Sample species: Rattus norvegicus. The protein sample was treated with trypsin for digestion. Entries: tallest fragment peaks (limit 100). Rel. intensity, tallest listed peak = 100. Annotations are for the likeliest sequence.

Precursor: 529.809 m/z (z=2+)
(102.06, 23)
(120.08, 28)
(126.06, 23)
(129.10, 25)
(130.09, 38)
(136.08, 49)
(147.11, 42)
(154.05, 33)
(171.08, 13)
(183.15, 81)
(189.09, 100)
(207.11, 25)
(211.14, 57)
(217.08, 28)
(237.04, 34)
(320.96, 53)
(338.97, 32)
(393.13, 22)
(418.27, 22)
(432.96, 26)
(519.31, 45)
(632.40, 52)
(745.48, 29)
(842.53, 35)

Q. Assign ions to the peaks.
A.
imm. E	102.06
y1-H2O	129.10
y1-NH3	130.09
y1	147.11
int. PL-CO	183.15
a2	189.09
int. PL	211.14
b2	217.08
y4	418.27
y5	519.31
y6	632.40
y7	745.48
y8	842.53

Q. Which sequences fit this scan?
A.
1. SEPLITGTLK	firm, 99%

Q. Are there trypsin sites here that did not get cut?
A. The peptide contains none.

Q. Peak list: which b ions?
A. b2.